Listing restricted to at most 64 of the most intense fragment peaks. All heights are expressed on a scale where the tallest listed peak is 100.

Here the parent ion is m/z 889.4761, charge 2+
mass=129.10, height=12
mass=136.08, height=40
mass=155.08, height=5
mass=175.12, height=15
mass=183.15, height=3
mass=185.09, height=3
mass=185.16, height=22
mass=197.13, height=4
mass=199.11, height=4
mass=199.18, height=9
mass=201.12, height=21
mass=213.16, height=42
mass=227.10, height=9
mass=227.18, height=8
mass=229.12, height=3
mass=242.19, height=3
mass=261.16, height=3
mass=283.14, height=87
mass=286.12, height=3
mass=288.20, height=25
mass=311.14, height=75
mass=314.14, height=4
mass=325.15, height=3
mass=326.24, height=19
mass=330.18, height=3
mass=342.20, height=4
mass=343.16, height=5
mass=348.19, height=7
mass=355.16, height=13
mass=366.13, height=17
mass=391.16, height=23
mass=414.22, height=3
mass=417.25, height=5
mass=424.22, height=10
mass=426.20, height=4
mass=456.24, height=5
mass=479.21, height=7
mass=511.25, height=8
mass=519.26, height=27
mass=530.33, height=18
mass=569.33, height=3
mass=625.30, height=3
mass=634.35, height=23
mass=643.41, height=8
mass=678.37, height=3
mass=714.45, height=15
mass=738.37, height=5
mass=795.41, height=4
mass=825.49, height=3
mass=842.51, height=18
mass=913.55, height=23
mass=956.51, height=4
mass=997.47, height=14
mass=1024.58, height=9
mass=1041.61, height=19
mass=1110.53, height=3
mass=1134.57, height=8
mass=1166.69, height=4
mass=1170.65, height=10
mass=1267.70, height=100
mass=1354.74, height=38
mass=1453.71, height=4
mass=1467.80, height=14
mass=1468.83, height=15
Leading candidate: YFLSPEQAQAILELR
Estimated confidence: 99%
Modifications: none; Elemental formula: C82H128N20O24; Calculated monoisotopic mass: 1776.9410 Da; Explained intensity: 68%; Bond coverage: 13 of 14; Precursor neutral mass: 1776.938 Da; Order not shown by the fragments: Y1-F2
Annotation:
mass=129.10, height=12 = n/a
mass=136.08, height=40 = Imm-Y
mass=155.08, height=5 = n/a
mass=175.12, height=15 = y_1
mass=183.15, height=3 = n/a
mass=185.09, height=3 = int(SP)
mass=185.16, height=22 = n/a
mass=197.13, height=4 = n/a
mass=199.11, height=4 = int(PE-CO)
mass=199.18, height=9 = int(IL-CO)
mass=201.12, height=21 = int(LS)
mass=213.16, height=42 = n/a
mass=227.10, height=9 = int(PE)
mass=227.18, height=8 = int(IL)
mass=229.12, height=3 = n/a
mass=242.19, height=3 = n/a
mass=261.16, height=3 = int(FL)
mass=283.14, height=87 = a_2
mass=286.12, height=3 = n/a
mass=288.20, height=25 = y_2
mass=311.14, height=75 = b_2
mass=314.14, height=4 = int(SPE)
mass=325.15, height=3 = n/a
mass=326.24, height=19 = n/a
mass=330.18, height=3 = int(FLS-H2O)
mass=342.20, height=4 = n/a
mass=343.16, height=5 = n/a
mass=348.19, height=7 = int(FLS)
mass=355.16, height=13 = int(PEQ)
mass=366.13, height=17 = n/a
mass=391.16, height=23 = n/a
mass=414.22, height=3 = n/a
mass=417.25, height=5 = y_3
mass=424.22, height=10 = b_3
mass=426.20, height=4 = int(PEQA)
mass=456.24, height=5 = n/a
mass=479.21, height=7 = n/a
mass=511.25, height=8 = b_4
mass=519.26, height=27 = n/a
mass=530.33, height=18 = y_4
mass=569.33, height=3 = n/a
mass=625.30, height=3 = n/a
mass=634.35, height=23 = y_11^2
mass=643.41, height=8 = y_5
mass=678.37, height=3 = n/a
mass=714.45, height=15 = y_6
mass=738.37, height=5 = n/a
mass=795.41, height=4 = n/a
mass=825.49, height=3 = y_7-NH3
mass=842.51, height=18 = y_7
mass=913.55, height=23 = y_8
mass=956.51, height=4 = n/a
mass=997.47, height=14 = n/a
mass=1024.58, height=9 = y_9-NH3
mass=1041.61, height=19 = y_9
mass=1110.53, height=3 = n/a
mass=1134.57, height=8 = n/a
mass=1166.69, height=4 = n/a
mass=1170.65, height=10 = y_10
mass=1267.70, height=100 = y_11
mass=1354.74, height=38 = y_12
mass=1453.71, height=4 = n/a
mass=1467.80, height=14 = n/a
mass=1468.83, height=15 = n/a

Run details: Proteolysis was carried out with trypsin. The mass spectrometer was Q Exactive.